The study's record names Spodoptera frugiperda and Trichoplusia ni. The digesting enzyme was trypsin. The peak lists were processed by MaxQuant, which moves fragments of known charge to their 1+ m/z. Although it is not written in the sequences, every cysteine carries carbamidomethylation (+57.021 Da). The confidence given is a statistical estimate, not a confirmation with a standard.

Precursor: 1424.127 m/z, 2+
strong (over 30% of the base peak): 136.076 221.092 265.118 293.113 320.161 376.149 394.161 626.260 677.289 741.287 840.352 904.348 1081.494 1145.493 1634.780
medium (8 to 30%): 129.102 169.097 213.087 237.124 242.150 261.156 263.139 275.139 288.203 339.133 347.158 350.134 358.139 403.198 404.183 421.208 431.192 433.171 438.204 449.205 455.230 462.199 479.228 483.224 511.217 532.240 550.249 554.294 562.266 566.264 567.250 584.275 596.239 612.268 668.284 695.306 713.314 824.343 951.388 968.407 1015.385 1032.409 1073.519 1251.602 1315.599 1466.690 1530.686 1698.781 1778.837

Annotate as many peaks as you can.
mz,ion
261.156,y2 +NK
479.228,y3 +W[+31.9898]
626.260,y4 +M[+15.9949]
741.287,y5 +D
904.348,y6 +Y
1032.409,y7 +Q
1145.493,y8 +L
1315.599,y10 +GI
1530.686,y12 +SQ
1698.781,y14 +PA
221.092,b2 +YG
320.161,b3 +V
483.224,b4 +Y
612.268,b5 +E
713.314,b6 +T
129.102,y1-H2O
462.199,y3-NH3
562.266,y4-CH4SO
677.289,y5-CH4SO
840.352,y6-CH4SO
968.407,y7-CH4SO
1015.385,y7-NH3
1081.494,y8-CH4SO
1251.602,y10-CH4SO
1466.690,y12-CH4SO
1634.780,y14-CH4SO
1778.837,y16-CH4SO
695.306,b6-H2O
455.230,a4
584.275,a5
350.134,int(YEG)
376.149,int(YET-H2O)
394.161,int(YET)
449.205,int(GVYE)
554.294,int(PASQGI)
136.076,imm Y

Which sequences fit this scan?
YGVYETYEGSPASQGILQYDM[+15.9949]W[+31.9898]NK, probability 90%

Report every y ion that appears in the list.
y2, y3, y4, y5, y6, y7, y8, y10, y12 and y14.